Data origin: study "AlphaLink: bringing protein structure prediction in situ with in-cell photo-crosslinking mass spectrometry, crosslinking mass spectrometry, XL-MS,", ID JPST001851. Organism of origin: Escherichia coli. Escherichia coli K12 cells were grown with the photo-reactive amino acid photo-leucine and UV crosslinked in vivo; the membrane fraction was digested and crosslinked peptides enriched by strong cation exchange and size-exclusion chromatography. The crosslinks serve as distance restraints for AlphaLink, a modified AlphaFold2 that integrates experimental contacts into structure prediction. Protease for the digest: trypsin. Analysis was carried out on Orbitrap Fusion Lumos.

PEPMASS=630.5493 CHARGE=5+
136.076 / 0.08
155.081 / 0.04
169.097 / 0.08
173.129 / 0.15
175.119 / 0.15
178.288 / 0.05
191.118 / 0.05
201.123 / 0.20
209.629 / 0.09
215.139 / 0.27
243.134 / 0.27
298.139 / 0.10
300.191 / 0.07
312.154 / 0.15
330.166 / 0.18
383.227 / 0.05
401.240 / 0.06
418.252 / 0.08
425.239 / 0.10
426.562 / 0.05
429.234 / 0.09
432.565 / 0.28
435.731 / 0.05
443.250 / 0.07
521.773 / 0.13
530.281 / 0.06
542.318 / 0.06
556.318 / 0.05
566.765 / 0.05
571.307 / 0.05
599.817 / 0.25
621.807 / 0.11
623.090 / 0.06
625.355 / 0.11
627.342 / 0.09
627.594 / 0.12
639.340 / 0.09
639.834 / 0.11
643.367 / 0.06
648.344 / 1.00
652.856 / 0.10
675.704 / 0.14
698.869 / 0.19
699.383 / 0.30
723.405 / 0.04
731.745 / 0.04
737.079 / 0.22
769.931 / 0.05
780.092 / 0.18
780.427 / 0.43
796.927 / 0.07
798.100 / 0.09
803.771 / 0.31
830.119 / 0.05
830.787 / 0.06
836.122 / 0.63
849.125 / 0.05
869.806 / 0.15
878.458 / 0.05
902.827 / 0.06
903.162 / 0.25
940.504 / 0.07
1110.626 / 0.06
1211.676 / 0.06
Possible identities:
1. IESLVTPAELALRYPVTPGVATHVTDSRR: 0.99
Elemental formula: C139H230N40O43
Theoretical neutral mass: 3147.7040 Da
Backbone bonds with an ion: 20 of 28
From protein: Phospho-2-dehydro-3-deoxyheptonate aldolase, Trp-sensitive (aroH, Q8X5W4)
Residues: 12-40
Measured neutral mass: 3147.710 Da
Assignments: 175.119 [y1], 418.252 [y3], 209.629 [y3++], 435.731 [y7++], 521.773 [y9++], 571.307 [y10++], 599.817 [y11++], 648.344 [y12++], 432.565 [y12+++], 698.869 [y13++], 796.927 [y15++], 878.458 [y16++], 675.704 [y18+++], 699.383 [y19+++], 737.079 [y20+++], 780.092 [y21+++], 803.771 [y22+++], 836.122 [y23+++], 869.806 [y24+++], 902.827 [y25+++], 243.134 [b2], 330.166 [b3], 443.250 [b4], 542.318 [b5], 643.367 [b6], 940.504 [b9], 639.340 [y12-H2O++], 639.834 [y12-NH3++], 312.154 [b3-H2O], 425.239 [b4-H2O], 625.355 [b6-H2O], 769.931 [b14-H2O++], 215.139 [a2], 155.081 [PG internal], 169.097 [PA internal], 173.129 [SL-CO internal], 201.123 [SL internal], 298.139 [PAE internal], 300.191 [SLV internal], 401.240 [SLVT internal], 429.234 [ESLV internal], 136.076 [Imm-Y], 780.427 [y21+++ isotope]